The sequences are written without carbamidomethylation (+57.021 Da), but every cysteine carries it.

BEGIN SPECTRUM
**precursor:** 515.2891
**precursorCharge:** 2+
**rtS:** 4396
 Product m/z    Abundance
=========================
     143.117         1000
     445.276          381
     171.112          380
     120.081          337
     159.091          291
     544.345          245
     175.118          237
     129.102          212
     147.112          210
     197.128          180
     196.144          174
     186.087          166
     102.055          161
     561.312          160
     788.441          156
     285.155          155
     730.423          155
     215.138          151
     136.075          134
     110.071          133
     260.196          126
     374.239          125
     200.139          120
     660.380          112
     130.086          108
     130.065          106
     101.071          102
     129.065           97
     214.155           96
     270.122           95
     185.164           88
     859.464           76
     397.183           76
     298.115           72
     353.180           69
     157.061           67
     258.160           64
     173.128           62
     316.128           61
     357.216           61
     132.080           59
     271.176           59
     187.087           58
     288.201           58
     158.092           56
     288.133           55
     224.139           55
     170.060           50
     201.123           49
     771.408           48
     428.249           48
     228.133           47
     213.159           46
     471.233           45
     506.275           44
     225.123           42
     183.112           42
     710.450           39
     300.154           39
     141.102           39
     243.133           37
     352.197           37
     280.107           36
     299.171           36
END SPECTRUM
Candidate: GLEWVANIK - 0.99
Modifications: none
Chemical formula: C48H76N12O13
Monoisotopic mass: 1028.5655 Da
Share of listed intensity explained: 59%
Protein match: Immunoglobulin heavy variable 3-7 (IGHV3-7, P01780)
Location: 63-71
Organism: Homo sapiens
Observed mass: 1028.564 Da
Order taken from the database: G1-L2
Fragment assignments:
ion	m/z
Imm-E	102.06
y1-H2O	129.10
y1-NH3	130.09
a2	143.12
y1	147.11
int(AN-CO)	158.09
Imm-W	159.09
b2	171.11
int(AN)	186.09
int(NI-CO)	200.14
int(LE-CO)	215.14
int(LE-H2O)	225.12
int(NI)	228.13
int(LE)	243.13
y2	260.20
int(VAN)	285.16
int(EW-CO)	288.13
int(EW-H2O)	298.12
int(ANI)	299.17
b3	300.15
int(EW)	316.13
y3-NH3	357.22
y3	374.24
y4-NH3	428.25
y4	445.28
int(WVAN)	471.23
y5	544.35
y6	730.42
y7	859.46

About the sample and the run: The study covers Mycobacterium tuberculosis and Homo sapiens. Sample details: extract: FASP tryptic digest. Digestion enzyme: trypsin. Acquisition details: instrument Q Exactive, fragmentation HCD.